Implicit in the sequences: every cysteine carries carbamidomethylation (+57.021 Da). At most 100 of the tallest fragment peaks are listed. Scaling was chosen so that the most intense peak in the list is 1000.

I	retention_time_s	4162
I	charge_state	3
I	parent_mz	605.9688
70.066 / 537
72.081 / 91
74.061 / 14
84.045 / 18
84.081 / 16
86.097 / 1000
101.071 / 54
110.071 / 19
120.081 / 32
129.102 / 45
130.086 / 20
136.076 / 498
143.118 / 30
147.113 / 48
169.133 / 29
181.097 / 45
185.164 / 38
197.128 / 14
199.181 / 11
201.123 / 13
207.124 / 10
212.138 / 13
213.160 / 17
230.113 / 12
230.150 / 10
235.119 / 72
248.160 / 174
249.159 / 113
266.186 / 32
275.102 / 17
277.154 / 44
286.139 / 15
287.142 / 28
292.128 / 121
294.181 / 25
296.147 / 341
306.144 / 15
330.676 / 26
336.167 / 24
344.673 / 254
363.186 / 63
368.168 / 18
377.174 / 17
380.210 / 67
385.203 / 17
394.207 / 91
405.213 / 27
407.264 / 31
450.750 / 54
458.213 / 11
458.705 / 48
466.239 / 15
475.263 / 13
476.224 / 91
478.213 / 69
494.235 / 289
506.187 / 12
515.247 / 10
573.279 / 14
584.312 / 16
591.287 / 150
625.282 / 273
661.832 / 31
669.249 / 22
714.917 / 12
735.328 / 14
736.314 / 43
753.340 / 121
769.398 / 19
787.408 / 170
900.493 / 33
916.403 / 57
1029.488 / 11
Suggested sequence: PHTSAPPVLYQFDDTK
Posterior probability: 0.99
Formula: C83H122N20O26 | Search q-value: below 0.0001 | Protein: 6-phosphogluconolactonase (CNAG_02133, J9VQJ2) | Species: Cryptococcus neoformans | Stretches of unproven order: P1-H2, S4-A5
Labelled peaks:
imm P 70.066
imm V 72.081
y1^2 74.061
imm Q-NH3 84.045
imm K-NH3 84.081
imm L/I 86.097
imm Q 101.071
imm H 110.071
imm F 120.081
y1-H2O 129.102
y1-NH3 130.086
imm Y 136.076
y1 147.113
int. PV-CO 169.133
int. VL-CO 185.164
int. PV 197.128
a2 207.124
int. VL 213.160
y2-H2O 230.150
b2 235.119
y2 248.160
int. LY-CO 249.159
int. LY 277.154
b6-H2O^2 287.142
int. YQ 292.128
int. PPV 294.181
b6^2 296.147
b3 336.167
b7^2 344.673
y3 363.186
y6-H2O^2 368.168
y6^2 377.174
b8-H2O^2 385.203
b8^2 394.207
int. LYQ 405.213
int. PPVL 407.264
b9^2 450.750
y7^2 458.705
a5 466.239
b5-H2O 476.224
y4 478.213
b5 494.235
int. QFDD 506.187
y8^2 515.247
b6-H2O 573.279
b6 591.287
y5 625.282
y11^2 661.832
y6-H2O 735.328
y6-NH3 736.314
y6 753.340
b8-H2O 769.398
b8 787.408
b9 900.493
y7 916.403
y8 1029.488

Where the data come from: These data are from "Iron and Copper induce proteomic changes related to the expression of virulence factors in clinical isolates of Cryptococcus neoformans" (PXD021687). The sample was obtained from Cryptococcus neoformans VNI. Sample conditions: strain: clinical isolate 2807 (VNI); material: cytoplasmic protein extract of yeast cells; medium: minimal medium. Proteins were proteolysed with trypsin. The experiment used Q Exactive HF as its mass spectrometer.